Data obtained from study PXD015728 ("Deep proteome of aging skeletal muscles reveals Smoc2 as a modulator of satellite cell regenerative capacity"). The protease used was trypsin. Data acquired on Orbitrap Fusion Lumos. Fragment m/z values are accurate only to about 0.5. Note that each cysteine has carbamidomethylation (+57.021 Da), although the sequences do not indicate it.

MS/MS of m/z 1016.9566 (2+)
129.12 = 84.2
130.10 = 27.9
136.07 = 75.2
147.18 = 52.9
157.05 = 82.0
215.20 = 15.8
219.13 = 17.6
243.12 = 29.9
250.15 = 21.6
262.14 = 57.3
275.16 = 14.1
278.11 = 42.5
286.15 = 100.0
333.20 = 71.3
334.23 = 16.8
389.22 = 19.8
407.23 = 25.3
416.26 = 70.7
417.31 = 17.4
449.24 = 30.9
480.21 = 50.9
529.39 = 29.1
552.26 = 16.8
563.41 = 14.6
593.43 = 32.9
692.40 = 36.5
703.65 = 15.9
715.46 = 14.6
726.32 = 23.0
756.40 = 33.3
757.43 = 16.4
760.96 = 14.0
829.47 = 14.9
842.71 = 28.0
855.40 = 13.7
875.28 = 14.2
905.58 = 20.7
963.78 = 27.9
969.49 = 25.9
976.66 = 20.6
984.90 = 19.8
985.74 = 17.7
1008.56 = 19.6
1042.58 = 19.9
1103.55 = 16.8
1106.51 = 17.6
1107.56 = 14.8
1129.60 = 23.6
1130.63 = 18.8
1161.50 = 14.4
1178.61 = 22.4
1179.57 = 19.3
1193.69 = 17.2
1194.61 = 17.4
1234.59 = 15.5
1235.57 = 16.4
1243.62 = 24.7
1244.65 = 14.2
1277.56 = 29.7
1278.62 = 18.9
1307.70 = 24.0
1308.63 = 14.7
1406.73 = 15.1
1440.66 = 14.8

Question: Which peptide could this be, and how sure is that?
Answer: [+43.0058]-LEYNYNSHNVYIM[+15.9949]ADK
Estimated confidence: 90%

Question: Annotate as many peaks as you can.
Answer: 129.12 [a1], 136.07 [Y immonium], 147.18 [y1], 157.05 [b1], 262.14 [y2], 286.15 [b2], 333.20 [y3], 449.24 [b3], 480.21 [y4], 563.41 [b4], 593.43 [y5], 726.32 [b5], 756.40 [y6], 757.43 [y6 13C], 855.40 [y7], 969.49 [y8], 1106.51 [y9], 1107.56 [y9 13C], 1161.50 [b9-NH3], 1178.61 [b9], 1179.57 [b9 13C], 1193.69 [y10], 1277.56 [b10], 1278.62 [b10 13C], 1307.70 [y11], 1308.63 [y11 13C], 1440.66 [b11]

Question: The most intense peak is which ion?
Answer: For m/z 286.15, the assignment is b2: the first 2 residues (LE), charge 1+.

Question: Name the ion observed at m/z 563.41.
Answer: That peak, m/z 563.41, is b4: the first 4 residues (LEYN), charge 1+.

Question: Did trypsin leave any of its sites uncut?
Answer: It has none.

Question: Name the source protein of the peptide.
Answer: Green fluorescent protein (GFP, P42212, Aequorea victoria), residues 141 to 156.